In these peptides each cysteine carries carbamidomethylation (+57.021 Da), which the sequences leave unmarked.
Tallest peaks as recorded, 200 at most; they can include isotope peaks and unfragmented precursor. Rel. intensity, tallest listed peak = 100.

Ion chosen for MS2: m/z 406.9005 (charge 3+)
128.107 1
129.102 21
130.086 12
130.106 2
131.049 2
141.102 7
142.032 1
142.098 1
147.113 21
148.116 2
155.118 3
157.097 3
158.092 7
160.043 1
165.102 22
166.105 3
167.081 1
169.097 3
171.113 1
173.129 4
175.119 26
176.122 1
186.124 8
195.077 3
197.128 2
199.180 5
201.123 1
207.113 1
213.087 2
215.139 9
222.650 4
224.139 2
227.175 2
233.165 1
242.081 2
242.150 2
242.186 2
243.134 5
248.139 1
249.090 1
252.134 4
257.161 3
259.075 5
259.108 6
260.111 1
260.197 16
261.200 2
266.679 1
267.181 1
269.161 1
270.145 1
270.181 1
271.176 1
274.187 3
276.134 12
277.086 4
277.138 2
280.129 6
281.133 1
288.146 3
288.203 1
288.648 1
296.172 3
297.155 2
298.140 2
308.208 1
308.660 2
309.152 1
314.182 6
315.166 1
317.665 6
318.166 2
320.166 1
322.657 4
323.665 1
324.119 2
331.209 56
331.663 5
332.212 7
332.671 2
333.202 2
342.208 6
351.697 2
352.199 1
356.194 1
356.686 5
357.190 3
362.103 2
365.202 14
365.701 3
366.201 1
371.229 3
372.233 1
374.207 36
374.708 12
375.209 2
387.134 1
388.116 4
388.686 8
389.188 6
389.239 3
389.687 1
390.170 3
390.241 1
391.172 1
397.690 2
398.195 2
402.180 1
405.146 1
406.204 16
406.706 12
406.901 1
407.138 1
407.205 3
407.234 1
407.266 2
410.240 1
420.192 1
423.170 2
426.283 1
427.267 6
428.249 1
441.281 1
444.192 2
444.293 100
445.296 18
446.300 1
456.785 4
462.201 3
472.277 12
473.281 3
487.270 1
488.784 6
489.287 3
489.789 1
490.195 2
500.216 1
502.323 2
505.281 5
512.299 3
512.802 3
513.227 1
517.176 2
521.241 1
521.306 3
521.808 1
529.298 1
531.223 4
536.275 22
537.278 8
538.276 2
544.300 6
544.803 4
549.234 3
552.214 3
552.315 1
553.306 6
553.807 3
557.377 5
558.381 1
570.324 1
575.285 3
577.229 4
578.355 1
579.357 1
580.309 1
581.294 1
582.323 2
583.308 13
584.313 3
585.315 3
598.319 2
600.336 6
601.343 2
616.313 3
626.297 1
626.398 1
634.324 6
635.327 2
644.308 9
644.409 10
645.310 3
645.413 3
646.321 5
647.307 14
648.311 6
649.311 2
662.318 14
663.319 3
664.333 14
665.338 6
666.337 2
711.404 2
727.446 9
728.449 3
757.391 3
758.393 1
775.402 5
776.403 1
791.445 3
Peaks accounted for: none made
Candidates, best first: no confident match
Precursor neutral mass: 1217.680 Da

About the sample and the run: The analysed material came from Homo sapiens. Sample conditions: material: purified recombinant MRN complex with ATM and DNA; strain: Expi293F (expression host); treatment: BS3 crosslinking with 80 bp dsDNA, ATP and ATM; extract: in-gel trypsin digest. The digesting enzyme was trypsin. The instrument used was Orbitrap Exploris 480. Note that fragments of known charge are reported as if singly charged.